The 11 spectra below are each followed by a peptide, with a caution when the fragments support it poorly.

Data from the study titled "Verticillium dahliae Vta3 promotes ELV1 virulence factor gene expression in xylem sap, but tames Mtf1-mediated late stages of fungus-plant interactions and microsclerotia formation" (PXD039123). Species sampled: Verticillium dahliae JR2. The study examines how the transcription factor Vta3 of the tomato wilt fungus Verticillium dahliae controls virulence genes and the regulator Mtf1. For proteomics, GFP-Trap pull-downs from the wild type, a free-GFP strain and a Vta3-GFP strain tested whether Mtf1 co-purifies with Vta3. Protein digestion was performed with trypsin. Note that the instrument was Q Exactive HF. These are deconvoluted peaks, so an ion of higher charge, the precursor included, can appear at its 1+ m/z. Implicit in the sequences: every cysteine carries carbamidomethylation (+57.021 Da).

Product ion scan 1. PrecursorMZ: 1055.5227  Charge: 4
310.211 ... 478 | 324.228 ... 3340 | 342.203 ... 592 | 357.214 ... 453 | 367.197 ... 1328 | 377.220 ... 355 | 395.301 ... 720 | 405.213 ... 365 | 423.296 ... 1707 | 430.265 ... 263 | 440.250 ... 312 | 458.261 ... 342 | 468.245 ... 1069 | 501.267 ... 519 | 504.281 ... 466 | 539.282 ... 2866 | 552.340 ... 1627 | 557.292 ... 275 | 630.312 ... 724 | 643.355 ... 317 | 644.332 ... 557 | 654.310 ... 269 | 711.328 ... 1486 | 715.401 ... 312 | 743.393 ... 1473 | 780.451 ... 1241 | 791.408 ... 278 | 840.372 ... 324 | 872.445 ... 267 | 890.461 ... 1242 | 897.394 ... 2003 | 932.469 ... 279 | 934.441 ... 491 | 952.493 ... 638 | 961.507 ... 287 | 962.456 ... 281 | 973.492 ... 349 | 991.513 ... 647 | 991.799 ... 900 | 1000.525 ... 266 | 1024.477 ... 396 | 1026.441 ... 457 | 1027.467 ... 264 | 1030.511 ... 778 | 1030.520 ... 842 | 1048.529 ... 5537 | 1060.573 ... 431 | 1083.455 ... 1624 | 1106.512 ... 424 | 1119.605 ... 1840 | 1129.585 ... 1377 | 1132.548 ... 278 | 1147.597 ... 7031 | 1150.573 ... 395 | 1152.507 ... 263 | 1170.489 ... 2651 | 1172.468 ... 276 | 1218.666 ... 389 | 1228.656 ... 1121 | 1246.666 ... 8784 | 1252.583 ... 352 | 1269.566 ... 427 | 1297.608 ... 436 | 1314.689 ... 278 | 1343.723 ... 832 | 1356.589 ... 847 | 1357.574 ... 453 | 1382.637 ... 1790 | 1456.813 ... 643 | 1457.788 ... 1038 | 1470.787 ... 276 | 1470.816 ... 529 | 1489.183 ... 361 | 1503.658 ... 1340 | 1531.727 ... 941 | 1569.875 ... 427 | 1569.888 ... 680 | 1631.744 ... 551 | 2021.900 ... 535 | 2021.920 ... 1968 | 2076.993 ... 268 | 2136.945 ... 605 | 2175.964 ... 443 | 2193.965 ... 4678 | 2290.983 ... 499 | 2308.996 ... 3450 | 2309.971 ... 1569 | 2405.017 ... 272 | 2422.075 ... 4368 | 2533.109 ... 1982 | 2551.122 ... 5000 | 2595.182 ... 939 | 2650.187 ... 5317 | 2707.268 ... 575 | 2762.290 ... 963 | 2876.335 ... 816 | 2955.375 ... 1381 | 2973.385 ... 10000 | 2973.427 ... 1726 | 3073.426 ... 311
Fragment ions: no assignments
Leading candidate: unassigned
Precursor neutral mass: 4218.062 Da

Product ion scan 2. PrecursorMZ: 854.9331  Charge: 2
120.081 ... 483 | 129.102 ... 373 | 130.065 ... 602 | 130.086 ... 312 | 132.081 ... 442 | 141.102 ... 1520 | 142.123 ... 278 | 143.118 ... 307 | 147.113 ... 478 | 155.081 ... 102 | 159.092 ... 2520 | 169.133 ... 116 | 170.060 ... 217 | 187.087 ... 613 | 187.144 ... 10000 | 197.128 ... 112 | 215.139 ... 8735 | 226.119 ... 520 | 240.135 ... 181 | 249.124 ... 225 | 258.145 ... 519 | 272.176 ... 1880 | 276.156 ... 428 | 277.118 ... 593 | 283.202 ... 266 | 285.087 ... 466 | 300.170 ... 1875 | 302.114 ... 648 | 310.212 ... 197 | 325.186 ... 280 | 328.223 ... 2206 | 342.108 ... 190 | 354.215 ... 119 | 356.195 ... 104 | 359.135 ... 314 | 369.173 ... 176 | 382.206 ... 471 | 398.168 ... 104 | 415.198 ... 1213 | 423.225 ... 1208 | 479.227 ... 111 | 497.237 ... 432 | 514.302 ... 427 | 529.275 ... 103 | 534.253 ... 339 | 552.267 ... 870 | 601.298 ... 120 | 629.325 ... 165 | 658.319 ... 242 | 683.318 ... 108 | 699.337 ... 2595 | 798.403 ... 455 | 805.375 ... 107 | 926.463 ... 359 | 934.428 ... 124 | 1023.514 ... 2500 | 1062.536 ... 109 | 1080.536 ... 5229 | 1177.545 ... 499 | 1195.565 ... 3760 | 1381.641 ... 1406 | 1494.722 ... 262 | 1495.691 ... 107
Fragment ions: no assignments
Leading candidate: unassigned
Precursor neutral mass: 1707.852 Da

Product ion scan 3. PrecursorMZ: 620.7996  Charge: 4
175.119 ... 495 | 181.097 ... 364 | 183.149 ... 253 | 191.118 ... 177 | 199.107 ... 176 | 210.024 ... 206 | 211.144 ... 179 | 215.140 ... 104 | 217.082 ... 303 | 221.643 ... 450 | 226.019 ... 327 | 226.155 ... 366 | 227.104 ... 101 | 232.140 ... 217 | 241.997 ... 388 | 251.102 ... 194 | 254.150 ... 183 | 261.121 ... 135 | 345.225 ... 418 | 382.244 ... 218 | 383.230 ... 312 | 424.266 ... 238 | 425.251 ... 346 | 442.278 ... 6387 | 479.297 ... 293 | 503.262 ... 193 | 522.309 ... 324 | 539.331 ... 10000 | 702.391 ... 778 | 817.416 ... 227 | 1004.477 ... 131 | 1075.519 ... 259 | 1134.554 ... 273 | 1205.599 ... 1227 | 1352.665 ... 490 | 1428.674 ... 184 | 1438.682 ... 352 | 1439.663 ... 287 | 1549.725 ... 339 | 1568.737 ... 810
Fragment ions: no assignments
Leading candidate: unidentified
Precursor neutral mass: 2479.169 Da

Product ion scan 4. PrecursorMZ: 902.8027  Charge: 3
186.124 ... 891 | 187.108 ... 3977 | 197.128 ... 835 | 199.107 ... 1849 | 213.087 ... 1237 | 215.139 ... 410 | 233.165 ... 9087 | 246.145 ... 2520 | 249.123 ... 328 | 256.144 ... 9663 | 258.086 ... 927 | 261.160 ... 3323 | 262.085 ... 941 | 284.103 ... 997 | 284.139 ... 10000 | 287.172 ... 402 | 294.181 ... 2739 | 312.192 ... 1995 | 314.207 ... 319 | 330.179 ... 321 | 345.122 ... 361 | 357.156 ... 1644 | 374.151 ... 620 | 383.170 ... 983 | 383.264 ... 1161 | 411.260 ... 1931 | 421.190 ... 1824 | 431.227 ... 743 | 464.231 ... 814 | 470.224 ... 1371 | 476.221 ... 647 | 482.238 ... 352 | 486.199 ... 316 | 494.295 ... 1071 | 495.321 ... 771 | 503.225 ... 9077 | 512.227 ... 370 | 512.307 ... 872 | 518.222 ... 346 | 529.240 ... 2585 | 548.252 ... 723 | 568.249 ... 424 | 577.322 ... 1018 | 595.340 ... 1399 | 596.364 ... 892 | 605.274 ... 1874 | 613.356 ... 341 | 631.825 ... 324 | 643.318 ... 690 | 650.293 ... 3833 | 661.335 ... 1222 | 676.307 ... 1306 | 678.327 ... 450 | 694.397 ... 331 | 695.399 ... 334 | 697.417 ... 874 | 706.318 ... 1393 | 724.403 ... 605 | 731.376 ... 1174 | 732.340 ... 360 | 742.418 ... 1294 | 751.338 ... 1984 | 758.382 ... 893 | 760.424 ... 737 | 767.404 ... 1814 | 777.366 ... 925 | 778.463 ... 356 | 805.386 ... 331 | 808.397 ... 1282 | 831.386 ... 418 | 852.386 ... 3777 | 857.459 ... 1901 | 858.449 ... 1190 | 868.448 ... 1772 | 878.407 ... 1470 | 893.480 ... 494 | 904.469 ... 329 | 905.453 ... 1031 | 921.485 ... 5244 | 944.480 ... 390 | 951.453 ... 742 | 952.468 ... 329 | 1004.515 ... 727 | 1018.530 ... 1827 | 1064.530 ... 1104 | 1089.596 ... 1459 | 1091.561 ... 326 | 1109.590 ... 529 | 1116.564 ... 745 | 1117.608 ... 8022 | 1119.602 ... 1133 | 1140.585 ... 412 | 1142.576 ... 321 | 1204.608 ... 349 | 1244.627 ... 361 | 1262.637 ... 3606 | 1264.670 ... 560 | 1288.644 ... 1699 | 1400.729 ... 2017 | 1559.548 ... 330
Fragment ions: no assignments
Leading candidate: unknown
Precursor neutral mass: 2705.386 Da

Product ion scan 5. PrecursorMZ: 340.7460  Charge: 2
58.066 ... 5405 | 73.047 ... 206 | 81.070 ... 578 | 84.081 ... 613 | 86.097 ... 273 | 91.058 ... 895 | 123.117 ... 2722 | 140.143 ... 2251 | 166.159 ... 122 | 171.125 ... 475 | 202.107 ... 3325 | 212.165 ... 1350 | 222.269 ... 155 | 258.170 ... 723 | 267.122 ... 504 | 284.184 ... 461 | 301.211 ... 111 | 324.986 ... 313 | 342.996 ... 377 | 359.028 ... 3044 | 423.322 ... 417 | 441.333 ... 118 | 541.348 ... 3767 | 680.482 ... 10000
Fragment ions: no assignments
Leading candidate: not identified
Precursor neutral mass: 679.477 Da

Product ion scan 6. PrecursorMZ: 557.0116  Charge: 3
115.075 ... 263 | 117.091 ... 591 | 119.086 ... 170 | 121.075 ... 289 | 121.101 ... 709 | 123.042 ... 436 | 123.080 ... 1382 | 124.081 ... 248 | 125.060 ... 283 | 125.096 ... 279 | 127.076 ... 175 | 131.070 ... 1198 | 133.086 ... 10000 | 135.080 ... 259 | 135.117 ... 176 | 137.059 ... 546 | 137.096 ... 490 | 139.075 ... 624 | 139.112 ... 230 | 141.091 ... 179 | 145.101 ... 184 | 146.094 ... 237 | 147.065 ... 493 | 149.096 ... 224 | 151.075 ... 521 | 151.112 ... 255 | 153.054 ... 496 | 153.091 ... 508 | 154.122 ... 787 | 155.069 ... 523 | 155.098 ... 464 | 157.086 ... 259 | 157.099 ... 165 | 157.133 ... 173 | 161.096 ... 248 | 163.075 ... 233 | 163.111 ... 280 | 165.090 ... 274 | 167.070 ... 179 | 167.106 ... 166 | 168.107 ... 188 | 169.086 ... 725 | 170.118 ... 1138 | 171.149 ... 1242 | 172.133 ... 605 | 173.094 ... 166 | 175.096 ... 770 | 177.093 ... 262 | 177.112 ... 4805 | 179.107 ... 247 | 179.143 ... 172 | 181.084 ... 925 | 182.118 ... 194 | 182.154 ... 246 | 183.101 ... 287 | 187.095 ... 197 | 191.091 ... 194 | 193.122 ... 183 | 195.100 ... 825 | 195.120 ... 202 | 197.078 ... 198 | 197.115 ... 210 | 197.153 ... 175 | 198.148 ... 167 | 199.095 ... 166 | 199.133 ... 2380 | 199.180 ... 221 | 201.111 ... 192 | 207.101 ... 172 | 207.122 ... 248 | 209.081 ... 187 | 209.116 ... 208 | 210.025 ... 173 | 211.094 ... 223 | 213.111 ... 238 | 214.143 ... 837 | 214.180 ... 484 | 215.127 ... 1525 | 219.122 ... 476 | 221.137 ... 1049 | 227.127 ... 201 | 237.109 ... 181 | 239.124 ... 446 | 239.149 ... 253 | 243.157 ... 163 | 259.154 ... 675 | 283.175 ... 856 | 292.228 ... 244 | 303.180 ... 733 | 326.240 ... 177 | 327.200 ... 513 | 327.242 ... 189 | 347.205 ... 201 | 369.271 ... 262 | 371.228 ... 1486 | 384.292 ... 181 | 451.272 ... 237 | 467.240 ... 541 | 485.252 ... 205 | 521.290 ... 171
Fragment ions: no assignments
Leading candidate: unknown
Precursor neutral mass: 1668.013 Da

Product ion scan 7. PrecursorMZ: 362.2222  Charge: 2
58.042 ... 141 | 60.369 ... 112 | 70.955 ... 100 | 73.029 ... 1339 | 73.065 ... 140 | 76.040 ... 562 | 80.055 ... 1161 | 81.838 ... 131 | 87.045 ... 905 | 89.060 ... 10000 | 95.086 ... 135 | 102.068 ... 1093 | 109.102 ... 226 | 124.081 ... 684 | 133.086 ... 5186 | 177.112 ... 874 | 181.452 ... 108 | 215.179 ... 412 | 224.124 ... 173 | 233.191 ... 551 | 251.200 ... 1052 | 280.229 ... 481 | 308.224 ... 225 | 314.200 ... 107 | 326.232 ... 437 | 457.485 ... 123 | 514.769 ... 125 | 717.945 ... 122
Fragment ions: no assignments
Leading candidate: unassigned
Precursor neutral mass: 722.430 Da

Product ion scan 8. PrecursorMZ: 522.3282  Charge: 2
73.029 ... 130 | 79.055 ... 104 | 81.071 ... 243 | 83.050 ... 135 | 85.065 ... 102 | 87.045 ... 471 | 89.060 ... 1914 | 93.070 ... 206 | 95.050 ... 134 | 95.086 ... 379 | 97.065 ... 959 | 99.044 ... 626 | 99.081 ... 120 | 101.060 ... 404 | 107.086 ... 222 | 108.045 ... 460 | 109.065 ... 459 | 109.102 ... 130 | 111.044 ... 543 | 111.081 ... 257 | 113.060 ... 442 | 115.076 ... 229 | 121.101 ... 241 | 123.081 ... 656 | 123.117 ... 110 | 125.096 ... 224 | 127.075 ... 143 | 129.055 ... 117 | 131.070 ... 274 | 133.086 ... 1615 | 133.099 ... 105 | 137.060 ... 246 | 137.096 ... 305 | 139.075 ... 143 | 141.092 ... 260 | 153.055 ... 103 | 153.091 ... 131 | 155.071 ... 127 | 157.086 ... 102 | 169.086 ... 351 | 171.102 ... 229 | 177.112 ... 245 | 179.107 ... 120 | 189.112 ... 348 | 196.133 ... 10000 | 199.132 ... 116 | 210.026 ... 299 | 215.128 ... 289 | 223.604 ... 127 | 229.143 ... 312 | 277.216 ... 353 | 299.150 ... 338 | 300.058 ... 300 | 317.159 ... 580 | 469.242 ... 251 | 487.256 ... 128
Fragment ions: no assignments
Leading candidate: no reliable match
Precursor neutral mass: 1042.642 Da

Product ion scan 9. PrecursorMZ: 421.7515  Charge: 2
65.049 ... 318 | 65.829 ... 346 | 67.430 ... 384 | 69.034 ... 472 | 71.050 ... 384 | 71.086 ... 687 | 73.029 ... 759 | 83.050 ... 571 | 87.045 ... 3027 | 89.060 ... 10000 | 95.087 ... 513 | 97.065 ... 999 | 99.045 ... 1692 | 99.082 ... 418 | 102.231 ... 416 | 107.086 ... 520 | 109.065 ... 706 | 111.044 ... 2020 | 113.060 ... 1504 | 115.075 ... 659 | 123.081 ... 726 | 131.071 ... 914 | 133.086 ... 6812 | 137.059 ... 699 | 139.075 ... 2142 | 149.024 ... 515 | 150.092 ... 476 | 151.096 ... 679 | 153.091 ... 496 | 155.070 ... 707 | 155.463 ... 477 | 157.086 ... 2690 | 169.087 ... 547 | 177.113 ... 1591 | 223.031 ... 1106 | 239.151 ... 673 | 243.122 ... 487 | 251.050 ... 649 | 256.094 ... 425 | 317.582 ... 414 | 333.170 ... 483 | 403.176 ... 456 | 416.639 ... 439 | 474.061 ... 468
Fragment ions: no assignments
Leading candidate: unknown
Precursor neutral mass: 841.488 Da

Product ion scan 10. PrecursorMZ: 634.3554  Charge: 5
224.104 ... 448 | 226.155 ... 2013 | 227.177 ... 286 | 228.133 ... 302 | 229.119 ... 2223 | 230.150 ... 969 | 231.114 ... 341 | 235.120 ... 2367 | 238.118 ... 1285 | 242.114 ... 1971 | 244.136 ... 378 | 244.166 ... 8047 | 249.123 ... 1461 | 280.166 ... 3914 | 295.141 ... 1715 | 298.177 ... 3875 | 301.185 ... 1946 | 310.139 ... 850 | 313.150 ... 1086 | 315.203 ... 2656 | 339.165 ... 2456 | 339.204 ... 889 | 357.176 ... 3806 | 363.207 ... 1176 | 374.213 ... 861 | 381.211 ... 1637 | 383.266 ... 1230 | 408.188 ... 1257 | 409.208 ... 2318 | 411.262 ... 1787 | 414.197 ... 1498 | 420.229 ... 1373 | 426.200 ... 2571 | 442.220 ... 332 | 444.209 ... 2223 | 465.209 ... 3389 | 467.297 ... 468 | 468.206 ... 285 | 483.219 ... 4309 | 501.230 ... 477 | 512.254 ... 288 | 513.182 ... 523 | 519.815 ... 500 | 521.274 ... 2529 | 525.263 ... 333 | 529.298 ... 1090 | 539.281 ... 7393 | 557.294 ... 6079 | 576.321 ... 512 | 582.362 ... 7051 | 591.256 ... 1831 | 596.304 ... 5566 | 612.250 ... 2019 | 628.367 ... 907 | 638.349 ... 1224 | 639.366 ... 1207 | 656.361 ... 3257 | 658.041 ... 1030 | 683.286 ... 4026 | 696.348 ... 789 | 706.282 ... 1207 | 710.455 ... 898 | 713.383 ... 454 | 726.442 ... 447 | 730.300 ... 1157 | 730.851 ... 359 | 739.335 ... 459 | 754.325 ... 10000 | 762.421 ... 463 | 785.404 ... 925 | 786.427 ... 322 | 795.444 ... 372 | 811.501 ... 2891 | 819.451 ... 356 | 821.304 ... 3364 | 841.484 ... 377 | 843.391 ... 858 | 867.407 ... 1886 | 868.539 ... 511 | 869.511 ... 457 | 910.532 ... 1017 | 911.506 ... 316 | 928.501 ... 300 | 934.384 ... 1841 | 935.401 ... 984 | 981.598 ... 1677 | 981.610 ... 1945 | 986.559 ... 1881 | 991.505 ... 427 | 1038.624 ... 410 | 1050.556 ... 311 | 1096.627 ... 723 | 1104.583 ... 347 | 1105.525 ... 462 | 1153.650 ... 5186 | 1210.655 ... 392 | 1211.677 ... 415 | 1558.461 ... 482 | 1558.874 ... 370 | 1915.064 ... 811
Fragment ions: no assignments
Leading candidate: unknown
Precursor neutral mass: 3166.741 Da

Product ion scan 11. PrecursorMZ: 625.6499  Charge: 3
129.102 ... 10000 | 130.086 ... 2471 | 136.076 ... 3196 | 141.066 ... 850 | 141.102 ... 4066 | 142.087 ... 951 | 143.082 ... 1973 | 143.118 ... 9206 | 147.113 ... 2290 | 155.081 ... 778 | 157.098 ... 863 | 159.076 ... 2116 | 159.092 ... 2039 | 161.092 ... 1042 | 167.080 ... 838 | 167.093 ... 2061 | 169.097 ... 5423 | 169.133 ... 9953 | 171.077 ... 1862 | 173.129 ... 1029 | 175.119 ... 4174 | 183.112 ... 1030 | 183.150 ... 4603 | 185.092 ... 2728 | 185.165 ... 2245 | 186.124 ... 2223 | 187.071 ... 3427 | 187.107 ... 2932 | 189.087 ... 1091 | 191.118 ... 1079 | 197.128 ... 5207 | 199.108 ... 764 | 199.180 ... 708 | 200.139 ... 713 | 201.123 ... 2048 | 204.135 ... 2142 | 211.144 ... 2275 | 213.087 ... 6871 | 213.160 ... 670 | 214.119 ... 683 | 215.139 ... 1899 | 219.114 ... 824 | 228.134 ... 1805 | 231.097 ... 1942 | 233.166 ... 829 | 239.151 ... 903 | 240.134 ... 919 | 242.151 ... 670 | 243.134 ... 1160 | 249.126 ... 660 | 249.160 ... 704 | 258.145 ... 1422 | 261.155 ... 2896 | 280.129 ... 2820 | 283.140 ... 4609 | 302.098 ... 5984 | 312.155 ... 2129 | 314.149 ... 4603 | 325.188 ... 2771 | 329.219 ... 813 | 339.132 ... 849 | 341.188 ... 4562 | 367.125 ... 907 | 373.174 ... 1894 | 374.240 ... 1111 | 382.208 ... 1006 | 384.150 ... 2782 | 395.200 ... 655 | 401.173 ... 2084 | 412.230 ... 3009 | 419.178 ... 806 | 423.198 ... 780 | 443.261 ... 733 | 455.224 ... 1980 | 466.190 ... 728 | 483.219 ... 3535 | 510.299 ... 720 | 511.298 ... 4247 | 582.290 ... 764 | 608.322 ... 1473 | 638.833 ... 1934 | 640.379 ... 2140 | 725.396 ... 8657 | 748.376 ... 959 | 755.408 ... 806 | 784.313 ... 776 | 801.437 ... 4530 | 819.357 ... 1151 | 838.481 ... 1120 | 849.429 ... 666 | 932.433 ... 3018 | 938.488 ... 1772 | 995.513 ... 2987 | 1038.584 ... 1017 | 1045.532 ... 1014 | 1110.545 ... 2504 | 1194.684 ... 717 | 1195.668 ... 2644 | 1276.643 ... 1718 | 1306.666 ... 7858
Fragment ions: no assignments
Leading candidate: unidentified
Precursor neutral mass: 1873.928 Da